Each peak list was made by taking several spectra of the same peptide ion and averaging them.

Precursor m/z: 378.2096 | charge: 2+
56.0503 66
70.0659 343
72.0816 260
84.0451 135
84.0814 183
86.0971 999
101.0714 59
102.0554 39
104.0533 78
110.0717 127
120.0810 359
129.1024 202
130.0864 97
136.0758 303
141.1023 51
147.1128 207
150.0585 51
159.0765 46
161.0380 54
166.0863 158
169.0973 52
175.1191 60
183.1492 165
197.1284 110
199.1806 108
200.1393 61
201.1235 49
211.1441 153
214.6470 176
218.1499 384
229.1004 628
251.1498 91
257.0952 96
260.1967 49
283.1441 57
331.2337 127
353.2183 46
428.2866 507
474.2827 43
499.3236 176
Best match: C[Pyro-carbamidomethyl]LAPLAK (high, 99%)
Monoisotopic mass: 754.4047 Da | Intensity explained: 68% | Backbone bonds with an ion: 5 of 6 | Protein's organism: Escherichia coli
Peak assignments: imm. P = 70.0659 | imm. K-NH3 = 84.0814 | imm. L/I = 86.0971 | y(1)-H2O = 129.1024 | y(1)-NH3 = 130.0864 | internal-AP-CO = 141.1023 | y(1) = 147.1128 | internal-AP = 169.0973 | internal-PL-CO = 183.1492 | y(2)-H2O = 200.1393 | y(2)-NH3 = 201.1235 | internal-PL = 211.1441 | y(4)^2 = 214.6470 | y(2) = 218.1499 | a(2) = 229.1004 | b(2) = 257.0952 | y(3) = 331.2337 | internal-APLA = 353.2183 | y(4) = 428.2866 | y(5) = 499.3236

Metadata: Source organism: Escherichia coli. Fragmentation | HCD.